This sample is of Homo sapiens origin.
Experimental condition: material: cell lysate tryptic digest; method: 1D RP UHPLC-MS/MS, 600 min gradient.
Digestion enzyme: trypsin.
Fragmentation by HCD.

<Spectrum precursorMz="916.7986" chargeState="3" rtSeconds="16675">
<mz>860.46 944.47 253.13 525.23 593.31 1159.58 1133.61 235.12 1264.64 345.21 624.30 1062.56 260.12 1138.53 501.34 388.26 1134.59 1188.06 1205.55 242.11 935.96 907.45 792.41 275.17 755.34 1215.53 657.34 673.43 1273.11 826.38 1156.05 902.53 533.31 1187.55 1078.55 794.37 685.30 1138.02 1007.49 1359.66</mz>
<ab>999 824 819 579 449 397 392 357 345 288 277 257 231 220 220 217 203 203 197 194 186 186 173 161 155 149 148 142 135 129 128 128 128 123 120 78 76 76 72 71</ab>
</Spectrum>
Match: AAQGPPAPAVPPNTDVMAC[+57.0215]TQTALLQK at M+1
Certainty: 0.80
Other candidates: AAQGPPAPAVPPN[+0.9840]TDVMAC[+57.0215]TQTALLQK, 0.05
Source protein: Protein ZNRD2 (ZNRD2, O60232)
Precursor neutral mass: 2747.374 Da (M+1 peak)
Annotated peaks for the leading candidate:
b3-H2O	253.13
y2	275.17
y3	388.26
y4	501.34
internal PPNTD	525.23
internal PPAPAV	533.31
b7	593.31
y11-NH3++	624.30
y6	673.43
b10	860.46
y8	902.53
y17-NH3++	935.96
y17++	944.47
y9	1062.56
y10	1133.61
y11	1264.64